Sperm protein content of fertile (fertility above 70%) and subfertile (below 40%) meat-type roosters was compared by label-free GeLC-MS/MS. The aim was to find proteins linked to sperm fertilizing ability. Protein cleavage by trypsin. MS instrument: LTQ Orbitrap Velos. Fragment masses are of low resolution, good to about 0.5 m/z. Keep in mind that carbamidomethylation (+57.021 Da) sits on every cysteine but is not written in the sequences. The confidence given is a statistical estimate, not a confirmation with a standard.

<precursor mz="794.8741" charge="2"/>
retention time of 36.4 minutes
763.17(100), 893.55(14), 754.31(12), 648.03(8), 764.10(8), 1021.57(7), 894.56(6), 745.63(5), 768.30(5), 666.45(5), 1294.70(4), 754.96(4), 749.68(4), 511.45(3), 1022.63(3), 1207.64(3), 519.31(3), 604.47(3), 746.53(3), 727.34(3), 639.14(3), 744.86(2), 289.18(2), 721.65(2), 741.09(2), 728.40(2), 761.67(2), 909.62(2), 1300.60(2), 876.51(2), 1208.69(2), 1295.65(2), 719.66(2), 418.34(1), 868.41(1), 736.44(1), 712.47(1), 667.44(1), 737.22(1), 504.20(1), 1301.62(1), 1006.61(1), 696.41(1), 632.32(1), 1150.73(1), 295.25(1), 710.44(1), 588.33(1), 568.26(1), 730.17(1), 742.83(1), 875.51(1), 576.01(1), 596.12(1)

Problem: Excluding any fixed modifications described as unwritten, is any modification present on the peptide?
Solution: Yes. Mods: oxidation on M1.

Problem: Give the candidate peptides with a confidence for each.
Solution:
- M(ox)FSGEKINFTENR - very strong, 99%

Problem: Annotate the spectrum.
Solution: y7 (893.55) | y11++ (648.03) | y8 (1021.57) | y7 iso1 (894.56) | y5 (666.45) | y11 (1294.70) | y8++ (511.45) | y8 iso1 (1022.63) | y10 (1207.64) | y4 (519.31) | y10++ (604.47) | y2 (289.18) | y12++ (721.65) | b11 (1300.60) | y10 iso1 (1208.69) | y11 iso1 (1295.65) | y5 iso1 (667.44) | b11 iso1 (1301.62)

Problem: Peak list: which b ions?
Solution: b11.

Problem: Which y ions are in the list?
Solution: y2, y4, y5, y7, y8, y10, y11 and y12.

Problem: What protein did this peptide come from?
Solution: Glucose-6-phosphate isomerase (GPI, A0A8V0XXA9), residues 83 to 95 (not unique: other genes encoding it, 1).